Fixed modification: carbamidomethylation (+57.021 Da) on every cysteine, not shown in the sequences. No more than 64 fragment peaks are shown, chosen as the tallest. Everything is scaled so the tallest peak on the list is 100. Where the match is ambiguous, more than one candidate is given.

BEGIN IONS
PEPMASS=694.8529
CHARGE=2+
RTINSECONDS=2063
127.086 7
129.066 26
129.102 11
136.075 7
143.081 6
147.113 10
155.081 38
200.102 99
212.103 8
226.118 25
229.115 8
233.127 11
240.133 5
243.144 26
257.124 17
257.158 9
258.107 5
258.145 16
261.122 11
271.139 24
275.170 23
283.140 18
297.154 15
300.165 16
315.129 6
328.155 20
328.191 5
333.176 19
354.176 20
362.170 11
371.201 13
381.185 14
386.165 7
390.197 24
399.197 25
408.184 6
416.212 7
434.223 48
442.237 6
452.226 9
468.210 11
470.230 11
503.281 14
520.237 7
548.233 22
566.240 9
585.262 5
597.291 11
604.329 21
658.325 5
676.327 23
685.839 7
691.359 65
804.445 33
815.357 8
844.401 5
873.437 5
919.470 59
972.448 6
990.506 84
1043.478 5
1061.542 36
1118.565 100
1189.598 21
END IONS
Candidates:
1. GAAAGAADISTLDQK - 0.99
Mods: none; Elemental formula: C57H97N17O23; Precursor error: -2.2 ppm; Matched intensity: 64%; Protein match: HAUS augmin-like complex subunit 7 (HAUS7, Q99871); Species: Homo sapiens; Residues whose order the peaks leave open: G1-A2
Fragment matches:
b2: 129.066
y1-H2O: 129.102
int. AA: 143.081
y1: 147.113
b3: 200.102
a4: 243.144
y2-H2O: 257.158
int. AAD: 258.107
y2-NH3: 258.145
b4: 271.139
y2: 275.170
int. GAAD: 315.129
a6: 371.201
b6-H2O: 381.185
y3: 390.197
b6: 399.197
a7: 442.237
b7-H2O: 452.226
b7: 470.230
y4: 503.281
b8: 585.262
y5: 604.329
y6: 691.359
y7: 804.445
y8: 919.470
y9: 990.506
y10: 1061.542
y11: 1118.565
y12: 1189.598

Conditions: The biological material was derived from Homo sapiens. Fragmentation mode: HCD.